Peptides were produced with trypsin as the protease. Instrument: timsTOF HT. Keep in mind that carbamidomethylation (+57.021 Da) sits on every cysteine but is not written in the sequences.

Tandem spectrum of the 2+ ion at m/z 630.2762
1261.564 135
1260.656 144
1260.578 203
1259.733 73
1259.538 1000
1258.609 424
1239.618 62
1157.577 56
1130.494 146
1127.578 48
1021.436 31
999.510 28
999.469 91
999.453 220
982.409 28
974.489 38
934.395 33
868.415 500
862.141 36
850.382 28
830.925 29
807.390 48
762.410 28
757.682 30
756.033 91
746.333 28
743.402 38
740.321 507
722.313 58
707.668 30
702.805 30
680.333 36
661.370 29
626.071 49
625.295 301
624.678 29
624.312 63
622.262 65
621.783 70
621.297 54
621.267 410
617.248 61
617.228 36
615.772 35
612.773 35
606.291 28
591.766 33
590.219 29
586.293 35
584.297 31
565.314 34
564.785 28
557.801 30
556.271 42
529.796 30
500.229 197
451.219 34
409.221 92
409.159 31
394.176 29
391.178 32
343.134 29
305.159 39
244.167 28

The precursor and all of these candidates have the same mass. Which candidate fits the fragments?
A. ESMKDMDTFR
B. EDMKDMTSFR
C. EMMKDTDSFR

Selected: C, EMMKDTDSFR.

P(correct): 99%
Assignments:
mz,ion
305.159,y2-NH3
409.221,y3
500.229,y8++
617.248,b5-H2O
621.267,precursor-H2O++
625.295,y5
722.313,y6-H2O
740.321,y6
868.415,y7
999.453,y8
1130.494,y9
1259.538,precursor